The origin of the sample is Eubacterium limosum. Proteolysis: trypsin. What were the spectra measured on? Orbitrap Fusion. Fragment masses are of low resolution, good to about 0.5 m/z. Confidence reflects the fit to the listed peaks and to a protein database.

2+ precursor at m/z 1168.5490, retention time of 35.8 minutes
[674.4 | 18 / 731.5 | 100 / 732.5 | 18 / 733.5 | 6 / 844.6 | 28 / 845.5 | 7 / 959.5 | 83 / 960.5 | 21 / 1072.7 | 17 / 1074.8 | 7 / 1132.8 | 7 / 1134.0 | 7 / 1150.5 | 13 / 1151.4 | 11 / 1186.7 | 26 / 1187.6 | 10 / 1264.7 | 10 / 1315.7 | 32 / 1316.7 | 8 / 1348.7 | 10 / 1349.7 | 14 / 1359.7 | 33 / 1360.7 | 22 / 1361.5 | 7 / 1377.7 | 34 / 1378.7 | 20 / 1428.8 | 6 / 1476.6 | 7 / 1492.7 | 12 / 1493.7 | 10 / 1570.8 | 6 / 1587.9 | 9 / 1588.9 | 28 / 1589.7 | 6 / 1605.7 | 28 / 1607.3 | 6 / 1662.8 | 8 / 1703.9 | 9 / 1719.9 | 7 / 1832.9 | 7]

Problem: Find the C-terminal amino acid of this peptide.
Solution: R, arginine.

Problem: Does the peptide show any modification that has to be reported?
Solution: Yes. Present: carbamidomethylation on C8.

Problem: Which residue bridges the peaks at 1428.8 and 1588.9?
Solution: The spacing of 160.1 matches cysteine (C) with carbamidomethylation, whose residue mass is 160.0.

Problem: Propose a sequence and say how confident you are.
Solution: EGVAFEDC[+57.0215]IENIDIGGPTMLR
Estimated probability: 99%

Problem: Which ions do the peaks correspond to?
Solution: 674.4 y6, 731.5 y7, 732.5 y7 isotope, 844.6 y8, 845.5 y8 isotope, 959.5 y9, 960.5 y9 isotope, 1072.7 y10, 1150.5 b10, 1151.4 b10 isotope, 1186.7 y11, 1187.6 y11 isotope, 1264.7 b11, 1315.7 y12, 1316.7 y12 isotope, 1349.7 a12, 1359.7 b12-H2O, 1377.7 b12, 1378.7 b12 isotope, 1428.8 y13, 1492.7 b13, 1493.7 b13 isotope, 1570.8 y14-H2O, 1587.9 b14-H2O, 1588.9 y14, 1589.7 y14 isotope, 1605.7 b14, 1662.8 b15, 1703.9 y15, 1719.9 b16, 1832.9 y16

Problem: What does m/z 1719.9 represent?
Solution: You are looking at b16 at m/z 1719.9, which corresponds to the first 16 residues (EGVAFEDCIENIDIGG), charge 1+.

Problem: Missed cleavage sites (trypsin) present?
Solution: No.